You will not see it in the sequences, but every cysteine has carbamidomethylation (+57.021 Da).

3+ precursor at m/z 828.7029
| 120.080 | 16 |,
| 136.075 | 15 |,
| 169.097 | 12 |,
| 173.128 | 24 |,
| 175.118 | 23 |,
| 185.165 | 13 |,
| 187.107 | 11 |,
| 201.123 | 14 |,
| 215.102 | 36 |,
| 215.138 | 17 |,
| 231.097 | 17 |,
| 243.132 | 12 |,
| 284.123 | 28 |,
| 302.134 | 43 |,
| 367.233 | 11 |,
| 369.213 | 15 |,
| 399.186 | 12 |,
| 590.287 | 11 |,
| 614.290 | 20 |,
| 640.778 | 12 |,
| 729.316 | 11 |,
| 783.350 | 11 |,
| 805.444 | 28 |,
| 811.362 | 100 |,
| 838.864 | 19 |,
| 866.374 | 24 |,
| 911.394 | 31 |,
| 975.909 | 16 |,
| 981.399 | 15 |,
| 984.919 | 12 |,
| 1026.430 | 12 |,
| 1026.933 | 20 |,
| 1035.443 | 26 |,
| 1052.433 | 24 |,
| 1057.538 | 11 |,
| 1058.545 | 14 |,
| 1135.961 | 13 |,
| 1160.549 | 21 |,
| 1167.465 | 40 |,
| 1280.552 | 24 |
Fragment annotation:
175.118: y_1
614.290: y_4
729.316: y_5
866.374: y_6
981.399: y_7
1052.433: y_8
1167.465: y_9
1280.552: y_10
640.778: y_10(2+)
811.362: y_14(2+)
984.919: y_16(2+)
1035.443: y_17(2+)
215.102: b_2
302.134: b_3
911.394: y_15-18(2+)
975.909: y_16-18(2+)
1026.430: y_17-18(2+)
1026.933: y_17-17(2+)
284.123: b_3-18
187.107: a_2
173.128: SL-28 internal
201.123: SL internal
215.138: LT internal
231.097: TE internal
120.080: imm. F
136.075: imm. Y
Peptide matches:
1. VDSLTEW(diox)GGNLLDADHDYFER: 0.85
2. another sequence or form: 0.15
Modified residues: dioxidation on W7
Chemical formula: C108H154N28O40
Calculated mass: 2483.0877 Da
Intensity explained: 76%
Bond coverage: 13 of 20
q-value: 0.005
Protein match: PLAT domain-containing protein (AXG93_163s1410, A0A176VC70)
Location: 60-80
Residues whose order the peaks leave open: V1-D2, E6-W7, G8-L11, Y18-E20

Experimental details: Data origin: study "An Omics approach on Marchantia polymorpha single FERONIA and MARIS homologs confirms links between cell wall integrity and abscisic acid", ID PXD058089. The sample was prepared from Marchantia polymorpha. Sample details: run type: fraction series; material: thallus with rhizoids; pooled conditions: Tak-1, Tak-2, Mpfer-1, Mpmri-1; extract: strong cation exchange fractionation; fraction: SCX fraction 7. The peptides result from digestion with trypsin. Run on Q Exactive Plus, fragmented with HCD.